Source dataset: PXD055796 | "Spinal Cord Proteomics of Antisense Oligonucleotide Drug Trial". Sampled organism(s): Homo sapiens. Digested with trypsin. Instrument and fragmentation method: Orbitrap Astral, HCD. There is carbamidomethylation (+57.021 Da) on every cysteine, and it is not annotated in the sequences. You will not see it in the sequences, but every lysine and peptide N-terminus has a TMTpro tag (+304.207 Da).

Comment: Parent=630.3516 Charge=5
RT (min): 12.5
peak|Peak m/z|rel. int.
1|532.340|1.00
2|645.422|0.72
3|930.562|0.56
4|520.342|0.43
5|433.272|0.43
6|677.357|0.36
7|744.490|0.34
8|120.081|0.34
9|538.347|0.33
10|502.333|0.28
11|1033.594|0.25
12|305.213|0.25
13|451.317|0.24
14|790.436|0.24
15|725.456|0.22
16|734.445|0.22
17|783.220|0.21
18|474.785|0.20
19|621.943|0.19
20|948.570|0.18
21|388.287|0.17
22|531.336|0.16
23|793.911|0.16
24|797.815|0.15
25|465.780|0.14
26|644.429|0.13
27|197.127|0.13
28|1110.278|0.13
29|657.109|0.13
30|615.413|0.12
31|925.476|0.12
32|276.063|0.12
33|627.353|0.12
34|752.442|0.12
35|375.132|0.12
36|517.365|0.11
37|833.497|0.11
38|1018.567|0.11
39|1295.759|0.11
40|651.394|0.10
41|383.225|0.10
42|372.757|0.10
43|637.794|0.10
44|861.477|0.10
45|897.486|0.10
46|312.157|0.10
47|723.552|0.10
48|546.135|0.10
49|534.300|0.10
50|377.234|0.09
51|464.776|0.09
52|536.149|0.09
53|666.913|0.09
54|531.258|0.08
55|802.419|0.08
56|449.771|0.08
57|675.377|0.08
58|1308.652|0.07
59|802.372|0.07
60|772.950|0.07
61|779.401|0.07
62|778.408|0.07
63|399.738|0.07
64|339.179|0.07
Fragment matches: none made
Best hit: not identified